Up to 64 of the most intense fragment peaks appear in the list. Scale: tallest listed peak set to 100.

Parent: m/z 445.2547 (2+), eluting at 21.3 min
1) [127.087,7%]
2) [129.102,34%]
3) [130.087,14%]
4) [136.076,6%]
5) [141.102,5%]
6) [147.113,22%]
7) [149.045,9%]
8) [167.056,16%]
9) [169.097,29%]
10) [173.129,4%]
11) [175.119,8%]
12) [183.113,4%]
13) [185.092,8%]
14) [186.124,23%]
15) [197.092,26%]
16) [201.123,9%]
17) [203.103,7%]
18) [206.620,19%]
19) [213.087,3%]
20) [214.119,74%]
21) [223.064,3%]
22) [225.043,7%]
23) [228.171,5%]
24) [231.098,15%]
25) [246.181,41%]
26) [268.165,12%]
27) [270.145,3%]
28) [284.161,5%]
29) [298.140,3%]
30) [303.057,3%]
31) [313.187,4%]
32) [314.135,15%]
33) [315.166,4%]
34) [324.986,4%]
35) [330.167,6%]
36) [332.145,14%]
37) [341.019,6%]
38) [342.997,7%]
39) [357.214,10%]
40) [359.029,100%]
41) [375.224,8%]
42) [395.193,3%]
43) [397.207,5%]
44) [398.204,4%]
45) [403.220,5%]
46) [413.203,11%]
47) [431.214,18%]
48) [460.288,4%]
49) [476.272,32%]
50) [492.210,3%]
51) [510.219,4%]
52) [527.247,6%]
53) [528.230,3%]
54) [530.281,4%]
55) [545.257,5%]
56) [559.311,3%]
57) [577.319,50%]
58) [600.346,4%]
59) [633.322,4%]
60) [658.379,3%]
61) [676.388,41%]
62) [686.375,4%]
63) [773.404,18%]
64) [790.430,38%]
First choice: VNVTTEVK - 0.99
PTMs: none
Formula: C38H68N10O14
Precursor error: +3.6 ppm
Share of listed intensity explained: 64%
Observed mass: 888.495 Da
Cleavage: one end was not made by the enzyme
Order not fixed by the main ion series: none
Ions assigned: b(2) 214.119, y(5) 577.319, y(2) 246.181, y(6) 676.388, y(7) 790.430, y(1)-H2O 129.102, y(4) 476.272, b(2)-NH3 197.092, a(2) 186.124, y(1) 147.113, internal VTTE 431.214, y(7)-NH3 773.404, internal TE 231.098, internal TTE-H2O 314.135, internal TTE 332.145, y(1)-NH3 130.087, y(3)-H2O 357.214, internal VT 201.123, y(3) 375.224, internal TT-H2O 185.092, internal TT 203.103, internal TEV 330.167, y(2)-H2O 228.171, b(4)-NH3 397.207, internal VT-H2O 183.113, b(3) 313.187, internal VT-CO 173.129, internal NVT 315.166, internal TE-H2O 213.087, y(5)-H2O 559.311, y(6)-H2O 658.379

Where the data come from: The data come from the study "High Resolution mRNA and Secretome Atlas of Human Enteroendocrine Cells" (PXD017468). Organism of origin: Homo sapiens. Experimental condition: material: organoid conditioned medium; treatment: forskolin; dose: 10 µM; time: 24 h secretion after 5 days differentiation; extract: 10 kDa filtrate, endogenous peptides. For digestion, trypsin was used. Recorded with HCD fragmentation (instrument: Q Exactive HF).